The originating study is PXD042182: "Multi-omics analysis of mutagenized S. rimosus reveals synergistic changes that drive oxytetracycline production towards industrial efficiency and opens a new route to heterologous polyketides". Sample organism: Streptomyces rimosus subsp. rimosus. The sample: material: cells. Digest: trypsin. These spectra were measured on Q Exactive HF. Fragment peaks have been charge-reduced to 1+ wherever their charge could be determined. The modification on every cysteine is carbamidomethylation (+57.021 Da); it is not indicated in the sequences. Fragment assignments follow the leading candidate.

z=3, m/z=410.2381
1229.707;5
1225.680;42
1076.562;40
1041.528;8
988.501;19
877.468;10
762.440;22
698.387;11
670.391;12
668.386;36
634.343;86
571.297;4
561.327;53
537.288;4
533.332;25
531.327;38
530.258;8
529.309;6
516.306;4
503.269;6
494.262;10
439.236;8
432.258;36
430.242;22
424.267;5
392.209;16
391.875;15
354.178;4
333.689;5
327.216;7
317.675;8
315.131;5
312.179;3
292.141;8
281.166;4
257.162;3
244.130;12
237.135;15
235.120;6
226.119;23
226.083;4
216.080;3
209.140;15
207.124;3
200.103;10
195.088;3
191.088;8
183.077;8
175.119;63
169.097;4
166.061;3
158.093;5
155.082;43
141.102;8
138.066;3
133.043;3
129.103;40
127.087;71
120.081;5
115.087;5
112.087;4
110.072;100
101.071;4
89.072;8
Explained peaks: 175.12 -> y1, 432.26 -> y4, 531.33 -> y5, 668.39 -> y6, 327.22 -> b3, 424.27 -> b4, 561.33 -> b5, 281.17 -> b5^2+, 698.39 -> b6, 158.09 -> y1-NH3, 257.16 -> y2-NH3, 120.08 -> b2-NH3^2+, 533.33 -> a5, 670.39 -> a6, 110.07 -> imm(H), 112.09 -> imm(R-NH3)
Proposed peptide: RVAPHHVASVR
Match probability: 99%
Formula: C53H89N21O13
Theoretical neutral mass: 1227.6949 Da
Intensity explained: 38%
Bond coverage: 6 of 10
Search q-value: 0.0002
Species: Streptomyces rimosus
Observed mass: 1227.692 Da
Residues whose order the peaks leave open: R1-A3, A8-V10